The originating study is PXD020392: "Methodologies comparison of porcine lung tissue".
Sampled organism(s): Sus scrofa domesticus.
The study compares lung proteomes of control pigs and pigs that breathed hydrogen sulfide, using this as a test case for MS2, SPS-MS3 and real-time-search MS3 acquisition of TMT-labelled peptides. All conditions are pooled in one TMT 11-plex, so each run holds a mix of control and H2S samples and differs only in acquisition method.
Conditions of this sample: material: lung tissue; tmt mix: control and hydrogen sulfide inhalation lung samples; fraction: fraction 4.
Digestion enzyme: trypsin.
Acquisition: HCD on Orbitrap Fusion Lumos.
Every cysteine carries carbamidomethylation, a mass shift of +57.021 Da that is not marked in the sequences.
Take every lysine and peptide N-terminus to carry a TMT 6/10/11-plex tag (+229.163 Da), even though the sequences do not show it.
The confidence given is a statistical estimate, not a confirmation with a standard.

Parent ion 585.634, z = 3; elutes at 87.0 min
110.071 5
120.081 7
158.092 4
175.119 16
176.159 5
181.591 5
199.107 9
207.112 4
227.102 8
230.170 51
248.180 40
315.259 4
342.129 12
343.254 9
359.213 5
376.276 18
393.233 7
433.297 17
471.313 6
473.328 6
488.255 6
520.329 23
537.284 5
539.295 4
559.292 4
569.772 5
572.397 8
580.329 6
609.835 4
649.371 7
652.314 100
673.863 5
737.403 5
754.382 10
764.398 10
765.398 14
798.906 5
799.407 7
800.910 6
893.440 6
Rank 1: YGSDIPEDESGK
Match probability: 99%
PTMs: only the fixed ones; Chemical formula: C70[13C]8H121N15[15N]2O28; Calculated mass: 1753.8776 Da; Share of listed intensity explained: 61%; Backbone bonds with an ion: 10 of 11; Precursor neutral mass: 1753.880 Da; Residues whose order the peaks leave open: G2-S3
Peak annotations: 199.107 internal PE-28; 227.102 internal PE; 230.170 whole tag; 342.129 internal PED; 376.276 y1; 393.233 b1; 433.297 y2; 520.329 y3; 537.284 b3; 649.371 y4; 652.314 b4; 737.403 a5; 764.398 y5; 765.398 b5; 893.440 y6